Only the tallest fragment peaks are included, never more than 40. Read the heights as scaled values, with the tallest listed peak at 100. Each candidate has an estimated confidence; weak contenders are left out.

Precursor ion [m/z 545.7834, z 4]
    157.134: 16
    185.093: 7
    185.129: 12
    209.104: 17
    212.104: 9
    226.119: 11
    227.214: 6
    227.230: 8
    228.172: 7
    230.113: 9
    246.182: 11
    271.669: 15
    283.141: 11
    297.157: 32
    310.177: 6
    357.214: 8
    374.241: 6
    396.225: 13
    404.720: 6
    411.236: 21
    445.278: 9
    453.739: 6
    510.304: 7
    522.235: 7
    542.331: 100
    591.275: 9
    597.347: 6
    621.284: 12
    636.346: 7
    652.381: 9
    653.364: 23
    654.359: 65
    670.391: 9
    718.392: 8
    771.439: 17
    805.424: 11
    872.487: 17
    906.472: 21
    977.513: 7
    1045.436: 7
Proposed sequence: GSVKPAGGPGGGGGGSQTTQPAQVK
How sure: fairly confident
Theoretical neutral mass: 2179.0982 Da
Precursor mass error: +2.9 ppm
Bonds covered: 9 of 24
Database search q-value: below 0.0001
From protein: Probable ATP-dependent RNA helicase DDX6 (ddx6, A0AC58HUN9)
Organism: Danio rerio
Observed mass: 2179.104 Da
Order taken from the database: G1-G8, P9-G10, G11-Q17, V24-K25
Assigned peaks: int(GGP) = 212.104, b3-18 = 226.119, y2-18 = 228.172, int(QT) = 230.113, y2 = 246.182, y5^2+ = 271.669, int(PAGG) = 283.141, int(QPA) = 297.157, y3-17 = 357.214, y3 = 374.241, int(PAQV) = 396.225, b10^2+ = 404.720, y4 = 445.278, y5 = 542.331, b8-18 = 636.346, y6-17 = 653.364, b8 = 654.359, y6 = 670.391, y7 = 771.439, y8 = 872.487

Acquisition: The origin of the sample is Danio rerio. Digestion: trypsin. Peptides were fragmented with HCD.